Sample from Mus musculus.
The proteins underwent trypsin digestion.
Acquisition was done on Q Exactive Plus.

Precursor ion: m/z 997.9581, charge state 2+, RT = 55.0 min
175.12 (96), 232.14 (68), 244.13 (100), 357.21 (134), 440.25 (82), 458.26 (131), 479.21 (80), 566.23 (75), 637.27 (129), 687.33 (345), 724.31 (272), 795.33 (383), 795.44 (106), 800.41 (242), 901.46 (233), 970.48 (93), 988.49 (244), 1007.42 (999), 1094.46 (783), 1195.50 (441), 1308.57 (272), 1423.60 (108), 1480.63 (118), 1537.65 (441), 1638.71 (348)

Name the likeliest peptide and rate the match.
{"KDLTGGDLTSPDASASSC[+57.0215]GR": 0.99}

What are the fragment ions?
{"y1": 175.12, "y2": 232.14, "y4": 479.21, "y5": 566.23, "y6": 637.27, "y7": 724.31, "y8": 795.33, "y10": 1007.42, "y11": 1094.46, "y12": 1195.50, "y13": 1308.57, "y14": 1423.60, "y15": 1480.63, "y16": 1537.65, "y17": 1638.71, "b2": 244.13, "b3": 357.21, "b4": 458.26, "b7": 687.33, "b8": 800.41, "b9": 901.46, "b10": 988.49, "b4-18": 440.25, "b10-18": 970.48}

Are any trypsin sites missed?
No cut occurred after K1, so the count is 1.

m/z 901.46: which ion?
The ion observed at m/z 901.46 is b9. It represents the first 9 residues (KDLTGGDLT), charge 1+.